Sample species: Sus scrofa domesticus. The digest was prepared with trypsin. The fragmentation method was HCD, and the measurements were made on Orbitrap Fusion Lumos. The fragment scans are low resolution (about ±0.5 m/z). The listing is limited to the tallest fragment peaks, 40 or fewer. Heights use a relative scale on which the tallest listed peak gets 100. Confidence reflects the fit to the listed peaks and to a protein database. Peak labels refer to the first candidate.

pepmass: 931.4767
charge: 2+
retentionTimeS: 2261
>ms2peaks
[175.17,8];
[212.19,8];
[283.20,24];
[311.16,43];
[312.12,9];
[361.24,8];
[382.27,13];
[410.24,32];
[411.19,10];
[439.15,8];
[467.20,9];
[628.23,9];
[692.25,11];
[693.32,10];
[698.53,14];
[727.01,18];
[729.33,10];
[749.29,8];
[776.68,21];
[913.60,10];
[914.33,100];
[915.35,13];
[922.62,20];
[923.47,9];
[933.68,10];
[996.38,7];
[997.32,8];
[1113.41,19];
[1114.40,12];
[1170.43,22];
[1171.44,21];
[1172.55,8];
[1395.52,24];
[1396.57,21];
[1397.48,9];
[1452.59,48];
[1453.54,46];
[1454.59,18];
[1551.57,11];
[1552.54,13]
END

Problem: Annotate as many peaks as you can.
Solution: 175.17 (y1 +R), 361.24 (y3 +GE), 628.23 (y6 +GPI), 729.33 (y7 +T), 915.35 (y9 +GE), 1113.41 (y11 +PT), 1170.43 (y12 +G), 1395.52 (y14 +PQ), 698.53 (y14++), 1452.59 (y15 +G), 727.01 (y15++), 1551.57 (y16 +V), 212.19 (b3 +PGG), 311.16 (b4 +V), 410.24 (b5 +V), 467.20 (b6 +G), 692.25 (b8 +PQ), 749.29 (b9 +G), 382.27 (a5), 439.15 (a6), 922.62 (prec-H2O++), 411.19 (b5 isotope), 1114.40 (y11 isotope), 1396.57 (y14 isotope), 1453.54 (y15 isotope), 1552.54 (y16 isotope)

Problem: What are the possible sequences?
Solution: PGGVVGPQGPTGETGPIGER (almost certain, 99%)

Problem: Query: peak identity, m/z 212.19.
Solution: The identity of the m/z 212.19 peak is b3: the first 3 residues (PGG), charge 1+.

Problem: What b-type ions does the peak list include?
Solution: b3, b4, b5, b6, b8 and b9.